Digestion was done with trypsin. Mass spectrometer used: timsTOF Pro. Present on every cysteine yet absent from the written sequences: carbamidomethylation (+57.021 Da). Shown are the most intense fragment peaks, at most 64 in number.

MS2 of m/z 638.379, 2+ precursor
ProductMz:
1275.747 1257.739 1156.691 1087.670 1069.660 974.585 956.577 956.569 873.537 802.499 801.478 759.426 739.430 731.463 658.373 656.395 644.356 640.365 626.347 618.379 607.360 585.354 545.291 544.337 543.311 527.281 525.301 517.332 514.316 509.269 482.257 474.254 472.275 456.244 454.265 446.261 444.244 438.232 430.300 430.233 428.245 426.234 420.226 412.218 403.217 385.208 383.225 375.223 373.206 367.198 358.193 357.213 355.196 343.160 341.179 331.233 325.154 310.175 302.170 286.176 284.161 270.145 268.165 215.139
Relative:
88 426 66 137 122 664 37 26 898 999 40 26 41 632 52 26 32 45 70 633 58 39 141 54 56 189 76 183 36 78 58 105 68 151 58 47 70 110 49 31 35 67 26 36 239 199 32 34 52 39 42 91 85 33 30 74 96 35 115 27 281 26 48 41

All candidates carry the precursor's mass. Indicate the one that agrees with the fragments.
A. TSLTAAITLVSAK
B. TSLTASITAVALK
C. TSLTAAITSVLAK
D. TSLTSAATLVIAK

C: TSLTAAITSVLAK. b and y ions with a match: 14 for A, 10 for B, 16 for C and 8 for D.

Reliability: firm
What each peak is: 215.139 [LT internal] | 268.165 [LTA-H2O internal] | 284.161 [b3-H2O] | 286.176 [LTA internal] | 302.170 [b3] | 331.233 [y3] | 357.213 [LTAA internal] | 373.206 [SLTA internal] | 375.223 [a4] | 385.208 [b4-H2O] | 403.217 [b4] | 430.300 [y4] | 446.261 [a5] | 456.244 [b5-H2O] | 474.254 [b5] | 517.332 [y5] | 527.281 [b6-H2O] | 544.337 [y11²⁺] | 545.291 [b6] | 618.379 [y6] | 640.365 [b7-H2O] | 658.373 [b7] | 731.463 [y7] | 759.426 [b8] | 802.499 [y8] | 873.537 [y9] | 956.577 [y10-H2O] | 974.585 [y10] | 1069.660 [y11-H2O] | 1087.670 [y11] | 1156.691 [y12-H2O] | 1275.747 [precursor]